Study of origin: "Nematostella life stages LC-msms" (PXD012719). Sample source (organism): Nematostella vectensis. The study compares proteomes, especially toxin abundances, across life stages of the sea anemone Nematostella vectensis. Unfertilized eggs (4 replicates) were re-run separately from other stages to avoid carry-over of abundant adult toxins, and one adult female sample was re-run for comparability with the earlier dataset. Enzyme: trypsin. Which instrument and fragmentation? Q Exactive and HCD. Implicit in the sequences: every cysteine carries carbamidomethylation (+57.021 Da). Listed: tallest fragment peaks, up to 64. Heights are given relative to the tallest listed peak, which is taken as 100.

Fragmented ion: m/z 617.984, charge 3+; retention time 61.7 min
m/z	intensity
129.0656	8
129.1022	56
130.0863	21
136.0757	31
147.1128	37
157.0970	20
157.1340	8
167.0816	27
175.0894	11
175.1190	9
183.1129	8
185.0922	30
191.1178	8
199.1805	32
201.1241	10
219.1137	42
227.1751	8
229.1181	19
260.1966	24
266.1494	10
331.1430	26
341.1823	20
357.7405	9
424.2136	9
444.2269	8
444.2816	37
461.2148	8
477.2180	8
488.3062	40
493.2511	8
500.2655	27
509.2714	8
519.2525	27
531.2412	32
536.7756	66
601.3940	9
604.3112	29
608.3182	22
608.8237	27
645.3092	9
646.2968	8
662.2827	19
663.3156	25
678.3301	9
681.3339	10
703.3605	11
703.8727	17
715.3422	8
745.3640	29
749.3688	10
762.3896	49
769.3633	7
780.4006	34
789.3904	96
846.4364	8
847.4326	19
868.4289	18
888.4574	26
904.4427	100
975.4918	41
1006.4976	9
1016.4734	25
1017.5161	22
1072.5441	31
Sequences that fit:
#1 QNHLTSVPSVGQCPSLK 99%
Backbone bonds with an ion: 10 of 16; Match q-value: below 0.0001; Source protein: Leucine-rich repeat-containing protein 40 (NEMVEDRAFT_v1g159727, A7RKB1); Species: Nematostella vectensis; Stretches of unproven order: Q1-L4, T5-S6, G11-Q12, P14-S15
Ion assignments: 147.1128 y(1); 260.1966 y(2); 444.2816 y(4); 604.3112 y(5); 789.3904 y(7); 888.4574 y(8); 975.4918 y(9); 1072.5441 y(10); 536.7756 y(10)²⁺; 493.2511 b(4); 681.3339 b(6); 780.4006 b(7); 129.1022 y(1)-H2O; 130.0863 y(1)-NH3; 715.3422 y(6)-NH3; 663.3156 b(6)-H2O; 762.3896 b(7)-H2O; 341.1823 int PSVG